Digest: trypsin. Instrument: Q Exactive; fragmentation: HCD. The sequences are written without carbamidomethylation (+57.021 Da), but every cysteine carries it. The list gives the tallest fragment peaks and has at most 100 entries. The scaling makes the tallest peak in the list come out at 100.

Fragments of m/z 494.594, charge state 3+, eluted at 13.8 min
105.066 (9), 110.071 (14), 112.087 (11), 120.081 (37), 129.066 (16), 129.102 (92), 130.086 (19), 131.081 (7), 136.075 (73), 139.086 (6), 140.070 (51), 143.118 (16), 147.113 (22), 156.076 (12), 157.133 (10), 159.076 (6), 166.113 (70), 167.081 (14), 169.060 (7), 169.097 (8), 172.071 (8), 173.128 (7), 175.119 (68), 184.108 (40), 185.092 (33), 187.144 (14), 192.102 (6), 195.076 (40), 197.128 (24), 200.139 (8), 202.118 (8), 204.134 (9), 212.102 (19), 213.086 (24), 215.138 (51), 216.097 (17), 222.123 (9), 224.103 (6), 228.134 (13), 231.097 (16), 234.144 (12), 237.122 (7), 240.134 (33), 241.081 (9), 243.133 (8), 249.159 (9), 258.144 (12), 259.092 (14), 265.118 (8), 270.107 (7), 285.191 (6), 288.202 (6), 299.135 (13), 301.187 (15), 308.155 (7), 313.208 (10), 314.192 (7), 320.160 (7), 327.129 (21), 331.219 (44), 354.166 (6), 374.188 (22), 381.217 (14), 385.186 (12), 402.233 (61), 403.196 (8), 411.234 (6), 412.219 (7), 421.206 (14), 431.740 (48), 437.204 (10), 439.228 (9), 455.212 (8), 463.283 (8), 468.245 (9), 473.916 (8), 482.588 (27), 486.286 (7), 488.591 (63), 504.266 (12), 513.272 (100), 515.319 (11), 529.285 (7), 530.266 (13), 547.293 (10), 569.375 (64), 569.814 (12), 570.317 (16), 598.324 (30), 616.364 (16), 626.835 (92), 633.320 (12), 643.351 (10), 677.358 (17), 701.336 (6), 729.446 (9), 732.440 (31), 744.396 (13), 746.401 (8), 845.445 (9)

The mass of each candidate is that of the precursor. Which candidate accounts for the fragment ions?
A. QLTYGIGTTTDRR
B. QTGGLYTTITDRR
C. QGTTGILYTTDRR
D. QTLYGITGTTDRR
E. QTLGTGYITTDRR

(B)
Matched b and y ions by option: 5 for A, 11 for B, 6 for C, 6 for D and 7 for E.

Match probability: 99%
Peak annotations: 112.09: immonium R-NH3; 136.08: immonium Y; 166.11: y2²⁺; 175.12: y1; 202.12: a2; 212.10: b2-H2O; 213.09: b2-NH3; 216.10: internal-TGG; 228.13: internal-GGL; 270.11: b3-NH3; 313.21: y2-H2O; 314.19: y2-NH3; 327.13: b4-NH3; 331.22: y2; 381.22: y6²⁺; 431.74: y7²⁺; 439.23: b5-H2O; 488.59: precursor-H2O³⁺; 504.27: y8-H2O²⁺; 513.27: y8²⁺; 529.29: y4-H2O; 530.27: y4-NH3; 547.29: y4; 569.81: y9²⁺; 570.32: y9²⁺ M+1; 598.32: y10²⁺; 626.84: y11²⁺; 643.35: y5-NH3; 677.36: y12²⁺; 744.40: y6-NH3; 845.45: y7-NH3